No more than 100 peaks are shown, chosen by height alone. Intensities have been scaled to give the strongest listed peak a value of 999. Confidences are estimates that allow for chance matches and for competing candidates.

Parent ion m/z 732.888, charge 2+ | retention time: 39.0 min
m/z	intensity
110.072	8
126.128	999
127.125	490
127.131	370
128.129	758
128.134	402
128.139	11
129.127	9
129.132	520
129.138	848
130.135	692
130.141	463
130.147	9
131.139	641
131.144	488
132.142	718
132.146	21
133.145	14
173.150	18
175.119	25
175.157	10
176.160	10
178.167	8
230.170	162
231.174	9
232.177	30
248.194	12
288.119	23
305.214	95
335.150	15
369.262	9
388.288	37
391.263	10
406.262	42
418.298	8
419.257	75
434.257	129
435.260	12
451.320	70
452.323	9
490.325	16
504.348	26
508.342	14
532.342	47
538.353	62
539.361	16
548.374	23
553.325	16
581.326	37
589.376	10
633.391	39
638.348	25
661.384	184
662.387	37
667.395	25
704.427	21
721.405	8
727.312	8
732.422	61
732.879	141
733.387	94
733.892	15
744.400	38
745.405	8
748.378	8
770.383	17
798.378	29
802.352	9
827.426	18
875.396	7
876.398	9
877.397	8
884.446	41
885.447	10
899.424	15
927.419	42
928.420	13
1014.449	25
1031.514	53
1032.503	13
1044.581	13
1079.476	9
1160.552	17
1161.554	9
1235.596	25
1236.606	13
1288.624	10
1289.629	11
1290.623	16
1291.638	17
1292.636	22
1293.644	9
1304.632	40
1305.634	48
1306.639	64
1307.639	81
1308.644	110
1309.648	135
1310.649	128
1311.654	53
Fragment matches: 451.320 is y1 +K(+304.21); 538.353 is y2 +S; 667.395 is y3 +E; 827.426 is y4 +C(+57.02); 884.446 is y5 +G; 1031.514 is y6 +F; 434.257 is b1 +(+304.21)-E; 581.326 is b2 +F; 638.348 is b3 +G; 798.378 is b4 +C(+57.02); 927.419 is b5 +E; 1014.449 is b6 +S; 406.262 is a1; 553.325 is a2; 770.383 is a4; 899.424 is a5; 305.214 is tag ion; 126.128 is reporter; 127.125 is reporter; 127.131 is reporter; 128.129 is reporter; 128.134 is reporter; 128.139 is reporter; 129.127 is reporter; 129.132 is reporter; 129.138 is reporter; 130.135 is reporter; 130.141 is reporter; 130.147 is reporter; 131.139 is reporter; 131.144 is reporter; 132.142 is reporter; 132.146 is reporter; 133.145 is reporter; 435.260 is b1 13C; 452.323 is y1 13C; 539.361 is y2 13C; 885.447 is y5 13C; 928.420 is b5 13C
Proposed peptide: (+304.21)-EFGC(+57.02)ESK(+304.21), confident
Mods: a TMTpro tag on the N-terminus, carbamidomethylation on C4 and a TMTpro tag on K7; Elemental formula: C51[13C]14H103N11[15N]4O20S; Calculated mass: 1463.7576 Da; Bonds covered: 6 of 6; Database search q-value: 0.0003; Neutral mass: 1463.761 Da; Residues whose order the peaks leave open: none

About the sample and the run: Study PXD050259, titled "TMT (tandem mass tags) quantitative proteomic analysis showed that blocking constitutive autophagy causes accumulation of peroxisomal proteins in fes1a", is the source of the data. Taxon: Arabidopsis thaliana. Sample details: material: seedlings; medium: MS solid medium. Digestion of the proteins employed trypsin. How were the spectra acquired? On Q Exactive HF, using HCD.